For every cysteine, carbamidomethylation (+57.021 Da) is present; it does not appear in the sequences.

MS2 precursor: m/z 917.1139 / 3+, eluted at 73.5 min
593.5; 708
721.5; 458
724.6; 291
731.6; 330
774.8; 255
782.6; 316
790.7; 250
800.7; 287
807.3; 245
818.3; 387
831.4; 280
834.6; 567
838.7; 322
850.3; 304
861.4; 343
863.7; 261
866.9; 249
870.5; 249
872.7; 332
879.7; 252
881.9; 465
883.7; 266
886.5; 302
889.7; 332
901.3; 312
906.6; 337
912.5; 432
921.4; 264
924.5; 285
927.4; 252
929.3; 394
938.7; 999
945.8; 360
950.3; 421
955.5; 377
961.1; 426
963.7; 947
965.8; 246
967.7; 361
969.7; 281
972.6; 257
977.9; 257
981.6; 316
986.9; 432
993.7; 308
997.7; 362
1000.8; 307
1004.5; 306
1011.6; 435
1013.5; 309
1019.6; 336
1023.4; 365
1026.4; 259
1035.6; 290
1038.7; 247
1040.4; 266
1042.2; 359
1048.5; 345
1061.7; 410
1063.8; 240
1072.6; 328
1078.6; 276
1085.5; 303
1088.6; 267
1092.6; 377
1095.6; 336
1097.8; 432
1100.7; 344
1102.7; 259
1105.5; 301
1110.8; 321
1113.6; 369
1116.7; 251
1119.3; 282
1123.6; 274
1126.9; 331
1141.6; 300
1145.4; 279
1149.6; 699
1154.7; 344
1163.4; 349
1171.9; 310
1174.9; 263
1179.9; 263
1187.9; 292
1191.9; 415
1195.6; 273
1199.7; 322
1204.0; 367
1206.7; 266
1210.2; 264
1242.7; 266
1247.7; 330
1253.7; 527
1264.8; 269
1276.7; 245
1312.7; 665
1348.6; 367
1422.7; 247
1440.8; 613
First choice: ASYSGVSLFSNPVQYWEIQPSSFR 90%
Elemental formula: C127H181N31O38
Monoisotopic mass: 2748.3184 Da
Intensity explained: 16%
Backbone bonds with an ion: 9 of 23
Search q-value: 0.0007
From protein: Decorin (DCN, A0A6J0S9P1)
Residues: 320-343
Ion assignments:
593.5 y5
721.5 y6
834.6 y7
912.5 b9
963.7 y8
1113.6 b11
1149.6 y9
1312.7 y10
1440.8 y11

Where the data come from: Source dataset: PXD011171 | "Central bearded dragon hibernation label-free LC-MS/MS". Sample species: Pogona vitticeps. Protease: trypsin. Note that the instrument was Orbitrap Fusion Lumos. The fragment scans are low resolution (about ±0.5 m/z).